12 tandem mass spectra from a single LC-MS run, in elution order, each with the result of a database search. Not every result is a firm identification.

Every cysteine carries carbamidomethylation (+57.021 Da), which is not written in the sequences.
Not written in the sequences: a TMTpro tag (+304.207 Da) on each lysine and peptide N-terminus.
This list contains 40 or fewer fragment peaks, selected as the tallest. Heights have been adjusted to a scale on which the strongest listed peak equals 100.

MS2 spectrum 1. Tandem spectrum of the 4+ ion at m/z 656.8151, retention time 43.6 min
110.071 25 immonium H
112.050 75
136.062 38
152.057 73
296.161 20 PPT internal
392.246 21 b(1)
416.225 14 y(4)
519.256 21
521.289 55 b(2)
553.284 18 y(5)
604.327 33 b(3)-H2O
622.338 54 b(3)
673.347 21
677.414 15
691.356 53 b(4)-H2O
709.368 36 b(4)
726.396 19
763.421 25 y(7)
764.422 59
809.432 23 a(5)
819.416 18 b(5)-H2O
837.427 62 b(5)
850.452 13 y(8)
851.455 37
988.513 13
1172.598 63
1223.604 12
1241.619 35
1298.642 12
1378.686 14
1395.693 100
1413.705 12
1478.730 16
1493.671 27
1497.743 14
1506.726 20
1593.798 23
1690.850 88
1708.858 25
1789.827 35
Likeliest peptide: SETSQPPTPGS[+79.9663]PSHSPLHSGPR
Confidence: 40%
Other contenders: SETSQPPT[+79.9663]PGSPSHSPLHSGPR, 25%; SETSQPPTPGSPS[+79.9663]HSPLHSGPR, 20%

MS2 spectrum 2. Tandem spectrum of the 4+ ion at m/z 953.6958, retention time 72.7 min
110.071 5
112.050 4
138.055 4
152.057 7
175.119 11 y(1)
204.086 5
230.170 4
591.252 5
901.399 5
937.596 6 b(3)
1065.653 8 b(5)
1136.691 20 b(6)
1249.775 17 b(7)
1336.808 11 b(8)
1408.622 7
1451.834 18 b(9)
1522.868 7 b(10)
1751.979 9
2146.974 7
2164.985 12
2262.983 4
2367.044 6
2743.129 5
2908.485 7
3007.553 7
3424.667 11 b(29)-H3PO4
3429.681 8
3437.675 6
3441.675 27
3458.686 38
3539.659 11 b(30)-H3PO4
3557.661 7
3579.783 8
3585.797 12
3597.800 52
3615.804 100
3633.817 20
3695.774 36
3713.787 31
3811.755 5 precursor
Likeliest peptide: KAEGAALSN[+0.9840]AT[+79.9663]GAVES[+79.9663]TSQAGDRGSVSSYDR
Confidence: 90%
PTMs: deamidation on N9, phosphorylation on T11 and phosphorylation on S16
Elemental formula: C138[13C]14H251N41[15N]4O64P2
Theoretical neutral mass: 3810.7596 Da
Share of listed intensity explained: 22%
Species: Rattus norvegicus

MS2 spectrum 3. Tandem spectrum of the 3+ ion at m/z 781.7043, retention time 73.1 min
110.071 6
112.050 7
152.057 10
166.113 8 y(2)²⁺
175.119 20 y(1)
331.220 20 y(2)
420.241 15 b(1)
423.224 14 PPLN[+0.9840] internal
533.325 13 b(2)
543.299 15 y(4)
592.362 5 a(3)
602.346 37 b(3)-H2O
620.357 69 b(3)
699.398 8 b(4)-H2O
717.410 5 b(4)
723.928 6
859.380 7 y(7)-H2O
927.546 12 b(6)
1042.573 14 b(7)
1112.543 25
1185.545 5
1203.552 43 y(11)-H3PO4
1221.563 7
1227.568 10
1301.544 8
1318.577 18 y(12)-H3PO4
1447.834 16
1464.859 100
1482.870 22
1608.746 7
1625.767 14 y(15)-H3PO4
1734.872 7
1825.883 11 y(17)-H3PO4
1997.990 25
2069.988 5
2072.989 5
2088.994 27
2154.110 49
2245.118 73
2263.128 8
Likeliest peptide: DLSPPLN[+0.9840]GS[+79.9663]TVSCSPDRR
Confidence: 90%
PTMs: deamidation on N7 and phosphorylation on S9
Elemental formula: C87[13C]7H157N26[15N]2O37PS
Theoretical neutral mass: 2342.0898 Da
Share of listed intensity explained: 45%

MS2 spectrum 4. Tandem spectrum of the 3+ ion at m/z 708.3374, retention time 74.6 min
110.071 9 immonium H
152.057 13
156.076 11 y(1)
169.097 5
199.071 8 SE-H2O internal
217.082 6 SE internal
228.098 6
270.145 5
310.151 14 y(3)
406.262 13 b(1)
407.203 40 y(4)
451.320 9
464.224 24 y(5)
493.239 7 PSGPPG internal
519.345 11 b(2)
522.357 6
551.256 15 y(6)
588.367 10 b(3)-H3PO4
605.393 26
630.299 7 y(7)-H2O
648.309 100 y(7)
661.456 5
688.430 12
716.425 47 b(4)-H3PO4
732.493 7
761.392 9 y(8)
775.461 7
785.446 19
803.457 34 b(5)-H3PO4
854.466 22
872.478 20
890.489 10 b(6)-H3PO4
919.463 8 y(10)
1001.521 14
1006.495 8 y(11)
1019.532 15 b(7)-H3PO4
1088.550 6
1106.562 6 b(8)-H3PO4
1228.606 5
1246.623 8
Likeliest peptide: TLS[+79.9663]QSSESGTLPSGPPGH
Confidence: 70%
Other contenders: TLSQS[+79.9663]SESGTLPSGPPGH, 20%; TLSQSS[+79.9663]ESGTLPSGPPGH, 10%
Species: Rattus norvegicus

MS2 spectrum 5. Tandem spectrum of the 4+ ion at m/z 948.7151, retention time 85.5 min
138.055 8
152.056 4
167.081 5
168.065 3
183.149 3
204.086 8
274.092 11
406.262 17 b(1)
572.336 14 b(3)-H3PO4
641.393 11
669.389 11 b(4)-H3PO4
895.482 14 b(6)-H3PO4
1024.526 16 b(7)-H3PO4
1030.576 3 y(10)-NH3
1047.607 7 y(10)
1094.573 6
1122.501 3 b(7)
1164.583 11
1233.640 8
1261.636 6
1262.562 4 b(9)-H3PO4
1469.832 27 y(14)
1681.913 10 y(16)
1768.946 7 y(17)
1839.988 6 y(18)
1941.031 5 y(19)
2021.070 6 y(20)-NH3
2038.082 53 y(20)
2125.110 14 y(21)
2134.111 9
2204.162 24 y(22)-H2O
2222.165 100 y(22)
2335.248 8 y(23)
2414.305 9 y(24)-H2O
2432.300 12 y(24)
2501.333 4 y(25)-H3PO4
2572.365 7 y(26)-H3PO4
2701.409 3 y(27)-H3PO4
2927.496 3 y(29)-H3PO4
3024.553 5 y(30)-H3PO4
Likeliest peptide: TPS[+79.9663]PPEEAS[+79.9663]PLPSPTASPN[+0.9840]HTLAPASPAPVRPR
Confidence: 90%
PTMs: phosphorylation on S3, phosphorylation on S9 and deamidation on N19
Elemental formula: C154[13C]7H258N42[15N]2O57P2
Theoretical neutral mass: 3790.8293 Da
Share of listed intensity explained: 81%

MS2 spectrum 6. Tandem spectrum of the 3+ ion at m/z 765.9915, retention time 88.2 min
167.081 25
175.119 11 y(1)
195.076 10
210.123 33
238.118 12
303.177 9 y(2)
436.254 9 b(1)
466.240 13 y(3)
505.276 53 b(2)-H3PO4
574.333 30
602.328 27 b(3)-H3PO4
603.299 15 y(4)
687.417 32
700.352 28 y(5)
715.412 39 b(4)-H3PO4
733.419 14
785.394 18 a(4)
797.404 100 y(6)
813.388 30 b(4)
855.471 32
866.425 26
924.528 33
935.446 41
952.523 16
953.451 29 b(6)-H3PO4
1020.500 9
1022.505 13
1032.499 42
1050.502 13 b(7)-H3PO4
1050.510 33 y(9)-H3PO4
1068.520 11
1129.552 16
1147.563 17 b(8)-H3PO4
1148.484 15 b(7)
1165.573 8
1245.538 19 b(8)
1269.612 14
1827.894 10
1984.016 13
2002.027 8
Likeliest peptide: MS[+79.9663]PLAS[+79.9663]PPSS[+79.9663]PPHYQR
Confidence: 98%
PTMs: phosphorylation on S2, phosphorylation on S6 and phosphorylation on S10
Elemental formula: C85[13C]7H146N23[15N]2O35P3S
Theoretical neutral mass: 2294.9522 Da
Share of listed intensity explained: 52%
Species: Rattus norvegicus

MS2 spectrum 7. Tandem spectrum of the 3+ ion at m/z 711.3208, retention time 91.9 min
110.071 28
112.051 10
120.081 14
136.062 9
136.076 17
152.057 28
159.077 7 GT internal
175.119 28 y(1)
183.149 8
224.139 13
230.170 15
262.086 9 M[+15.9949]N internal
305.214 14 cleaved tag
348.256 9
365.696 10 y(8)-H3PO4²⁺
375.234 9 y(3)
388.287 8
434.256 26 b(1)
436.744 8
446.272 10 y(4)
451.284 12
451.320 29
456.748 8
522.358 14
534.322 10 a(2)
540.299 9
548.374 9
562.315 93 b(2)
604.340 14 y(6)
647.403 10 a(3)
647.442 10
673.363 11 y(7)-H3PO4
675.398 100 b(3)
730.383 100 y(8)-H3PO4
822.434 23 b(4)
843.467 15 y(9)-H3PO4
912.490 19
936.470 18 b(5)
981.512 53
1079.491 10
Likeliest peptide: EQLM[+15.9949]NSS[+79.9663]LGS[+79.9663]GTASLR selected as M+1
Confidence: 65%
Other contenders: EQLM[+15.9949]NS[+79.9663]SLGS[+79.9663]GTASLR selected as M+1, 35%
Species: Rattus norvegicus

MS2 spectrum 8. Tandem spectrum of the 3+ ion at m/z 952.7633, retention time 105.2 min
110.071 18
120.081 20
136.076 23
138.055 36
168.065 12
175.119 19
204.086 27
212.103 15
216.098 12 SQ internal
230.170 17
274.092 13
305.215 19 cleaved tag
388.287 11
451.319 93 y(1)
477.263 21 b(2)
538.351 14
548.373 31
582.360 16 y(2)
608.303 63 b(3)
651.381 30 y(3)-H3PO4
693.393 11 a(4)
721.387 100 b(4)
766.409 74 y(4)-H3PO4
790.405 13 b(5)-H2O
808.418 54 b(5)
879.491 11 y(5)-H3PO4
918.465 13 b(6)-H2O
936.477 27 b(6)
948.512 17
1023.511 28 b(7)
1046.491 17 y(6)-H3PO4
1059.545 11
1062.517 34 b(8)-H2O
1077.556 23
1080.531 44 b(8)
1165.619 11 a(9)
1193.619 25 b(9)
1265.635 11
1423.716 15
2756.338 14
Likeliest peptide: GDMISQSGLSNSTES[+79.9663]LDS[+79.9663]MK selected as M+1
Confidence: 85%
Other contenders: none of these, 15%
PTMs: phosphorylation on S15 and phosphorylation on S18
Elemental formula: C98[13C]14H191N25[15N]4O48P2S2
Theoretical neutral mass: 2854.2664 Da
Share of listed intensity explained: 67%
Species: Rattus norvegicus

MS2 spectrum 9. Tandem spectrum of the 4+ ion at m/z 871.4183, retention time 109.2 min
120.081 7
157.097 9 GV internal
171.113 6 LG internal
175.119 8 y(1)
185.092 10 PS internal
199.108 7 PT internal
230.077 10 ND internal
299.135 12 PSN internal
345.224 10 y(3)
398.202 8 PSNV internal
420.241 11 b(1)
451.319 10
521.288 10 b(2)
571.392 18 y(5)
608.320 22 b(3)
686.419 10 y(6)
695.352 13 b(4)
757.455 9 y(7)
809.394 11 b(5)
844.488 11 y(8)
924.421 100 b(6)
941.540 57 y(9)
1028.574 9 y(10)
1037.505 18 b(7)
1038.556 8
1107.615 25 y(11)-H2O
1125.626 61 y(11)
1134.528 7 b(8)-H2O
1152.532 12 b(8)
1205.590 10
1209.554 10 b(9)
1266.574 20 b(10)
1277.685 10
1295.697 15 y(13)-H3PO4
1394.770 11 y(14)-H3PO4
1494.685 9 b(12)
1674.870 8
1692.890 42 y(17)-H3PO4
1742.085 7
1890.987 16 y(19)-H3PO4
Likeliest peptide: DTSSNDIN[+0.9840]GGVEPTPSNVS[+79.9663]TPSPSADLLGLR
Confidence: 90%
PTMs: deamidation on N8 and phosphorylation on S19
Elemental formula: C136[13C]7H234N37[15N]2O59P
Theoretical neutral mass: 3481.6422 Da
Share of listed intensity explained: 91%
Species: Rattus norvegicus

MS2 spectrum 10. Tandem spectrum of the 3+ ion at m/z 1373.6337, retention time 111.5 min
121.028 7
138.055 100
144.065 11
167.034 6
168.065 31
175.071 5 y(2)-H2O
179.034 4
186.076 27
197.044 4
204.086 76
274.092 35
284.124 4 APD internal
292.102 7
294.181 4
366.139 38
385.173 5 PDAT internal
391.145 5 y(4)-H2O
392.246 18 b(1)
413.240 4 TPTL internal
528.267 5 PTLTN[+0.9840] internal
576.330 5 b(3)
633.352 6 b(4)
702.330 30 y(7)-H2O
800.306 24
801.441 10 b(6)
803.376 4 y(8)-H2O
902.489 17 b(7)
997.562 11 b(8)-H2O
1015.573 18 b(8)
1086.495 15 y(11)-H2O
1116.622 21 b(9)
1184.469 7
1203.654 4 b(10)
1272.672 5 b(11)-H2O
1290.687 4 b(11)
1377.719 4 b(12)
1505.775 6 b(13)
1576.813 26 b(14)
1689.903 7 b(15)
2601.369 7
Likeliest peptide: SPSGPATLTSSSQALTET[+79.9663]QTGQDWQAPDATPTLTN[+0.9840]SS
Confidence: 90%
PTMs: phosphorylation on T18 and deamidation on N35
Elemental formula: C163[13C]7H270N43[15N]2O71P
Theoretical neutral mass: 4117.8813 Da
Share of listed intensity explained: 38%
Species: Rattus norvegicus

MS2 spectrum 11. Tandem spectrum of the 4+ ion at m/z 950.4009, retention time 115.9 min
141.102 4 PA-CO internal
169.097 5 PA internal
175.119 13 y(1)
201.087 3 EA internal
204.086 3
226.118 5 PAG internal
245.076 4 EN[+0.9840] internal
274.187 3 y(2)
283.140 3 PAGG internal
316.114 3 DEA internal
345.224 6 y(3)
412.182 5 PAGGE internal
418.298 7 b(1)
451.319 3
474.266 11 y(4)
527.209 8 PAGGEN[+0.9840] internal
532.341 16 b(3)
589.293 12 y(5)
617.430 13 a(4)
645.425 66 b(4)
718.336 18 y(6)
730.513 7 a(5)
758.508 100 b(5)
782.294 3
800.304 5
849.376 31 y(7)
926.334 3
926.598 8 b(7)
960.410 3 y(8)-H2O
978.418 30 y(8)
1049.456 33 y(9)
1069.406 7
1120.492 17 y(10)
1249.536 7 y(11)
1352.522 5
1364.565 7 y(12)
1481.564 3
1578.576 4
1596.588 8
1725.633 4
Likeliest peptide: LGGLLPAGGEN[+0.9840]GS[+79.9663]EAT[+79.9663]DVSDEDEAAEMEDEAVR
Confidence: 80%
Other contenders: LGGLLPAGGENGS[+79.9663]EATDVS[+79.9663]DEDEAAEMEDEAVR selected as M+1, 5%; none of these, 15%
Species: Rattus norvegicus

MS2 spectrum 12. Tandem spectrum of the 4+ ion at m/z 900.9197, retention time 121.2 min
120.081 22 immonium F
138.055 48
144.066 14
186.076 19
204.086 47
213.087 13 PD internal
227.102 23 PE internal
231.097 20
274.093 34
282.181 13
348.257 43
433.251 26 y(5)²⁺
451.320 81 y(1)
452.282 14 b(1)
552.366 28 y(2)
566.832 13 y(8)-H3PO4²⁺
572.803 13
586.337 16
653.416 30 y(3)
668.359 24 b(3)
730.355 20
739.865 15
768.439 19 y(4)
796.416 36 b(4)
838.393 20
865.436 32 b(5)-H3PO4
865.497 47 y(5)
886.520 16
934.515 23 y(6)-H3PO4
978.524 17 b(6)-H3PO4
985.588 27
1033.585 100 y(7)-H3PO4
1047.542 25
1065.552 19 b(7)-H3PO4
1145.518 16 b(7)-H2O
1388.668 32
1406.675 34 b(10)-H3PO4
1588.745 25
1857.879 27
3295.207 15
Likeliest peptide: FTDQS[+79.9663]LSPEDAESLS[+79.9663]VLSVVS[+79.9663]PDTTK
Confidence: 35%
Other contenders: FTDQS[+79.9663]LSPEDAES[+79.9663]LSVLSVVS[+79.9663]PDTTK, 35%; FTDQS[+79.9663]LSPEDAESLSVLS[+79.9663]VVS[+79.9663]PDTTK, 20%; none of these, 10%

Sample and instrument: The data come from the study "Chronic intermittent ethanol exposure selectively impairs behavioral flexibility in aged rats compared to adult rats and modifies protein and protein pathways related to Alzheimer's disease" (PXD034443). Sample: Rattus norvegicus. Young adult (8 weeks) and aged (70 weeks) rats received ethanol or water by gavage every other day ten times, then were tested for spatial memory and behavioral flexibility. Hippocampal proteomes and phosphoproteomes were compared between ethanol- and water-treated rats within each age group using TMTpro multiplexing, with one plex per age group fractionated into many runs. Recorded for this sample: material: hippocampus; time: young adult (8 weeks old at start); extract: phosphopeptide enrichment; tmt mix: ethanol gavage and water gavage rats; fraction: 10. Cleaved with trypsin. Instrument: Q Exactive HF.